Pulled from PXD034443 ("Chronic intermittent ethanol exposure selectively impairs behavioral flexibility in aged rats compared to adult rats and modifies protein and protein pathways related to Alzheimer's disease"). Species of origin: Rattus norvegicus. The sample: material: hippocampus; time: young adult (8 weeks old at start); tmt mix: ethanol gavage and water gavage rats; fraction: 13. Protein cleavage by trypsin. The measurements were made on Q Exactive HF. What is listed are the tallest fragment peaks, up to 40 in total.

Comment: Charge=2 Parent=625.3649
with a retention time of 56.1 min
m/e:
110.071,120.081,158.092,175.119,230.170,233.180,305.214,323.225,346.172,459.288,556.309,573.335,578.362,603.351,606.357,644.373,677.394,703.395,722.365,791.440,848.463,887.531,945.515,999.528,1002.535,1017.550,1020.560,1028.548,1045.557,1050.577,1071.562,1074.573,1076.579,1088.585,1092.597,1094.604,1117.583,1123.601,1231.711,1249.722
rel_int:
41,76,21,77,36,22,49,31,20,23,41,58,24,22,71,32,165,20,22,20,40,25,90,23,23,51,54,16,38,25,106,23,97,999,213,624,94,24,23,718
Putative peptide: [TMTpro]-PGFAPLTSR
Confidence: 99%
Alternative assignments: -
PTMs: a TMTpro tag on the N-terminus
Formula: C51[13C]7H93N13[15N]2O15
Monoisotopic mass: 1248.7151 Da
Precursor neutral mass: 1248.715 Da
Residues whose order the peaks leave open: P5-L6, T7-S8
What each peak is: imm F 120.081 | y1-NH3 158.092 | y1 175.119 | intact tag 305.214 | y3-NH3 346.172 | b2 459.288 | y5-NH3 556.309 | y5 573.335 | a3 578.362 | b3 606.357 | y6 644.373 | b4 677.394 | y7 791.440 | y8 848.463 | b6 887.531 | precursor 1249.722